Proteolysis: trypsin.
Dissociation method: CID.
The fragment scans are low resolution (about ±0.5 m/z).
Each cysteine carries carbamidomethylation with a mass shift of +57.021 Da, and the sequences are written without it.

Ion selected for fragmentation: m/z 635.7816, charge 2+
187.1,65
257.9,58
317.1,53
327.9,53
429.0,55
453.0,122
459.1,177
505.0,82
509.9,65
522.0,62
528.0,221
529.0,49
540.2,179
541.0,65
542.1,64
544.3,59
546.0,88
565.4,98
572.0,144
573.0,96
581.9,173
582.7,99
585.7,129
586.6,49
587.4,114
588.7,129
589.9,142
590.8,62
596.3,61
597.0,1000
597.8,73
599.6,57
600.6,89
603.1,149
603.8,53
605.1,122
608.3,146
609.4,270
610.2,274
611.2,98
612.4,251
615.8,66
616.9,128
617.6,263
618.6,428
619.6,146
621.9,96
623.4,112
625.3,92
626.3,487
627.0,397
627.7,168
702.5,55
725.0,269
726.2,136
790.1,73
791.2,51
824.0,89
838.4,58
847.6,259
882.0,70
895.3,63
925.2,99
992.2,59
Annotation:
453.0 → y3
540.2 → y4
838.4 → y7
925.2 → y8
528.0 → y9 2+
626.3 → precursor-H2O 2+
541.0 → y4 iso1
Top candidate: DTESINASYDR
Assignment confidence: 90%
Alternative assignments: none in contention
Calculated monoisotopic mass: 1269.5473 Da
Mass error: +1.0 ppm
Intensity explained: 14%
Bonds covered: 5 of 10
Residues whose order the peaks leave open: D1-T2, I5-A7, Y9-R11